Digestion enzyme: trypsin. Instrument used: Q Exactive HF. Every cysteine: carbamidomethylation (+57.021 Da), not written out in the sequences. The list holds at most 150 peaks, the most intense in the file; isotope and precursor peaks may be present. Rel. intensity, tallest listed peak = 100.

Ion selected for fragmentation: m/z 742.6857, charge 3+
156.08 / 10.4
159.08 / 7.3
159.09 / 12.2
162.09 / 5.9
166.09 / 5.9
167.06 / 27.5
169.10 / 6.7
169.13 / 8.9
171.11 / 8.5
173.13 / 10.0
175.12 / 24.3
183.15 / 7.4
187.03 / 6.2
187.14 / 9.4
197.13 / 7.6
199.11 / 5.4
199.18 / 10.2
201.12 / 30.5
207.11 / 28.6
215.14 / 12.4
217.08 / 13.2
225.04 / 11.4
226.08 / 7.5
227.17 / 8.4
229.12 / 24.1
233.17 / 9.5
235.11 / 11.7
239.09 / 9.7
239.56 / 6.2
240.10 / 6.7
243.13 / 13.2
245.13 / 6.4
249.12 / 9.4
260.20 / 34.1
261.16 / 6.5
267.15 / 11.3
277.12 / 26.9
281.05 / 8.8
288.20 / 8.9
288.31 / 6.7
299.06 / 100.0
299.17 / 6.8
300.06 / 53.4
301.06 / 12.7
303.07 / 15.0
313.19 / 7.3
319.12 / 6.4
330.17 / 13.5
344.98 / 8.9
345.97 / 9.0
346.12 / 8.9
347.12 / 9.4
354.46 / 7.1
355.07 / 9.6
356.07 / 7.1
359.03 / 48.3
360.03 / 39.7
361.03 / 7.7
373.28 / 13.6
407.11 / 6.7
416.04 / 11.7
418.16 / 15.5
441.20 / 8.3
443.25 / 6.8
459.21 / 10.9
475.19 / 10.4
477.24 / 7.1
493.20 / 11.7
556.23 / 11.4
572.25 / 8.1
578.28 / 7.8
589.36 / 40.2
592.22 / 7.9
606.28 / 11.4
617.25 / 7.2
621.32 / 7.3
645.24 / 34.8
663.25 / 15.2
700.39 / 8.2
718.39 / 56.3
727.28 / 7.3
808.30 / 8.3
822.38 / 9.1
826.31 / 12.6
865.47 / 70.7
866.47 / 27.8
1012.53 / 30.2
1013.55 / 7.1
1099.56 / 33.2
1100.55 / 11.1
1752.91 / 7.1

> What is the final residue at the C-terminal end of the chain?
Lysine [K].

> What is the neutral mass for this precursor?
Applying (m/z − 1.00728) × 3 yields 2225.035 Da.

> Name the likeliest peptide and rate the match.
SGTCWAYSTLSFFESEILK
Assignment confidence: 99%

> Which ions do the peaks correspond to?
ion	m/z
imm. W	159.09
y3++	187.14
y2	260.20
int. SEI	330.17
int. ESE	346.12
y3	373.28
int. CWA	418.16
int. ESEI	459.21
y5	589.36
b5	592.22
b6-H2O	645.24
b6	663.25
y6-H2O	700.39
y6	718.39
b7-H2O	808.30
b7	826.31
y7	865.47
y7 M+1	866.47
y8	1012.53
y9	1099.56

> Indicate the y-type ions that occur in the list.
y2, y3, y5, y6, y7, y8 and y9.

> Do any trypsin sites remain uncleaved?
It has none.